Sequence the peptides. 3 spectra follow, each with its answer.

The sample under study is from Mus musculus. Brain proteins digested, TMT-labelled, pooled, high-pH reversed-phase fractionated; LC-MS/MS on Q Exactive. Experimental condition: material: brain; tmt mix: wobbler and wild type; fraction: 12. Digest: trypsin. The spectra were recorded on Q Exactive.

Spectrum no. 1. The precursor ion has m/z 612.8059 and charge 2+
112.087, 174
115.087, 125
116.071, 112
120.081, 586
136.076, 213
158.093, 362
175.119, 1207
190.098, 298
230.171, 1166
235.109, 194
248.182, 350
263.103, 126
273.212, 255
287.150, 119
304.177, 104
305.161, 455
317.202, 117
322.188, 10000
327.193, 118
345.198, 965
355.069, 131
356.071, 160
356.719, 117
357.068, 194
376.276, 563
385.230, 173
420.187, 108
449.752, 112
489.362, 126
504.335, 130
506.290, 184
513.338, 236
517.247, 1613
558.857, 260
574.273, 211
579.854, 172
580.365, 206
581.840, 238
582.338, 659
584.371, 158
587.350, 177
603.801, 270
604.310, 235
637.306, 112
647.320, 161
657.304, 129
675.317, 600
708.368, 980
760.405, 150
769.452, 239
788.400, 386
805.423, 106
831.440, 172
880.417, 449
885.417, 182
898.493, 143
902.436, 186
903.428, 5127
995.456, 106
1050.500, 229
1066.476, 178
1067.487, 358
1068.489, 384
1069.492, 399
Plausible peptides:
  (tmt)-N(deam)GDGTIDFR, 0.99
Fragment annotation: 112.087 -> Imm-R-17, 120.081 -> Imm-F, 158.093 -> y1-17, 175.119 -> y1, 230.171 -> tag ion, 235.109 -> int DF-28, 263.103 -> int DF, 304.177 -> y2-18, 305.161 -> y2-17, 317.202 -> a1, 322.188 -> y2, 345.198 -> b1, 420.187 -> y3-17, 517.247 -> b3, 574.273 -> b4, 603.801 -> precursor-18^2, 647.320 -> a5, 657.304 -> b5-18, 675.317 -> b5, 708.368 -> y6, 760.405 -> a6, 788.400 -> b6, 880.417 -> y8, 885.417 -> b7-18, 903.428 -> b7, 1050.500 -> b8

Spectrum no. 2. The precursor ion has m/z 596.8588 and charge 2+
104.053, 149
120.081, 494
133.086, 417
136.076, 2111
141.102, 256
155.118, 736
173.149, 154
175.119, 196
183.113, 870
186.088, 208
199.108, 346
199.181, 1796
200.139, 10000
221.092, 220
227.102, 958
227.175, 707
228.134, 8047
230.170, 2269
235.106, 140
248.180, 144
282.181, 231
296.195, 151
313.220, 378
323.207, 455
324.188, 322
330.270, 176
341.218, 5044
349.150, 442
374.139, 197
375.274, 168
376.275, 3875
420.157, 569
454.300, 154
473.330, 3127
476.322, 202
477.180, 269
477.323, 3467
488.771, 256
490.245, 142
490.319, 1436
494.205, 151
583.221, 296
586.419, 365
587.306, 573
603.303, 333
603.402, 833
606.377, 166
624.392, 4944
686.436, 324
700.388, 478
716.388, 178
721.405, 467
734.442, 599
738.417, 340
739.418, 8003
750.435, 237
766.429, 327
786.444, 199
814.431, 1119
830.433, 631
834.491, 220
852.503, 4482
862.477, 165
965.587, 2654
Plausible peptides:
  NILIDFTK(tmt), 0.99
Fragment annotation: 120.081 -> Imm-F, 199.181 -> int IL-28, 200.139 -> a2, 227.175 -> int IL, 228.134 -> b2, 230.170 -> tag ion, 313.220 -> a3, 323.207 -> b3-18, 324.188 -> b3-17, 341.218 -> b3, 376.275 -> y1, 454.300 -> b4, 477.323 -> y2, 606.377 -> y3-18, 624.392 -> y3, 721.405 -> y4-18, 739.418 -> y4, 834.491 -> y5-18, 852.503 -> y5, 965.587 -> y6

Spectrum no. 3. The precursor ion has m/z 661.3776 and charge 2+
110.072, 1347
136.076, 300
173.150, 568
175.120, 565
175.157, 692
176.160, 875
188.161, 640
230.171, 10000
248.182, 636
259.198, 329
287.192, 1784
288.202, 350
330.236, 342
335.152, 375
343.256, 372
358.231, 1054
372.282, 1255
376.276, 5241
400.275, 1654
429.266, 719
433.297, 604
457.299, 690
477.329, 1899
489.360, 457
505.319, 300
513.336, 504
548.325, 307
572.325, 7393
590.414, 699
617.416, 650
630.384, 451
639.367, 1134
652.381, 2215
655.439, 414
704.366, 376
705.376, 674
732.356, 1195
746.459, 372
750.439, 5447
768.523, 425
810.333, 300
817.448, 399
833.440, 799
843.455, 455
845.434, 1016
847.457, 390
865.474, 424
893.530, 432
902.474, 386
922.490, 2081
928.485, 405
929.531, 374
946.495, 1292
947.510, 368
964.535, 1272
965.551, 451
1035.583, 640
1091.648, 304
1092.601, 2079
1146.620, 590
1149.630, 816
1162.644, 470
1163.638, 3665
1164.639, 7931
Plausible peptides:
  (tmt)-GLGDC(cam)LTK(tmt), 0.99
Fragment annotation: 230.171 -> tag ion, 259.198 -> a1, 287.192 -> b1, 372.282 -> a2, 376.276 -> y1, 400.275 -> b2, 457.299 -> b3, 477.329 -> y2, 572.325 -> b4, 590.414 -> y3, 652.381 -> precursor-18^2, 704.366 -> a5, 732.356 -> b5, 750.439 -> y4, 817.448 -> a6, 845.434 -> b6, 847.457 -> y5-18, 865.474 -> y5, 922.490 -> y6, 928.485 -> b7-18, 946.495 -> b7, 1035.583 -> y7